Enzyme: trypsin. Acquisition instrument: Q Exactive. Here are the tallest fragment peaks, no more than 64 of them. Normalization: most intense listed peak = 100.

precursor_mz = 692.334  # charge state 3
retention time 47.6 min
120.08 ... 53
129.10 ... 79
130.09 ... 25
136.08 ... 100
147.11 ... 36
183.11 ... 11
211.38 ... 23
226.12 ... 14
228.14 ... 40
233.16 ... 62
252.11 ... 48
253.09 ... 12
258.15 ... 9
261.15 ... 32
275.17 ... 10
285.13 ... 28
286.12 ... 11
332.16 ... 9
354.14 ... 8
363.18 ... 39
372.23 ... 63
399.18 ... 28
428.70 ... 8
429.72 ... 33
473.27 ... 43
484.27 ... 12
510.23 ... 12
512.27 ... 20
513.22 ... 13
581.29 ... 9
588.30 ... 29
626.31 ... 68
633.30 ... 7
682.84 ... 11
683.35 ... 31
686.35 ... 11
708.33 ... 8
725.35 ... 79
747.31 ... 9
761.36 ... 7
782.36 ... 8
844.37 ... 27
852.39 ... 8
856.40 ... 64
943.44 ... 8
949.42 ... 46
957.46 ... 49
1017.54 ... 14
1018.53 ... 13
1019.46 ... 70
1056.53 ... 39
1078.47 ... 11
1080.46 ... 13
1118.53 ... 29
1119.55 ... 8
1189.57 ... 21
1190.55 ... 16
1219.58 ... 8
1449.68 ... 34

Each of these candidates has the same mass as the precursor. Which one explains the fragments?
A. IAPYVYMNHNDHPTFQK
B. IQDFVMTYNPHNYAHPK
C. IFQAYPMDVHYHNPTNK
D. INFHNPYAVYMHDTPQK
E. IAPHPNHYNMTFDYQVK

The answer is D, INFHNPYAVYMHDTPQK.

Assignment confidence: very high
Peak identities: immonium F 120.08; y1-H2O 129.10; y1-NH3 130.09; immonium Y 136.08; y1 147.11; int(PQ) 226.12; b2 228.14; int(HN) 252.11; int(HD) 253.09; y2-NH3 258.15; y2 275.17; int(FH) 285.13; int(PYA) 332.16; int(HDT) 354.14; y6++ 363.18; y3 372.23; int(NFH) 399.18; y7++ 428.70; y4 473.27; a4 484.27; y8++ 510.23; b4 512.27; int(NFHN) 513.22; y5 588.30; b5 626.31; y6-NH3 708.33; y6 725.35; y13++ 782.36; b14++ 852.39; y7 856.40; b8 957.46; y8 1019.46; b9 1056.53; y9 1118.53; y10 1189.57; b10 1219.58; y12 1449.68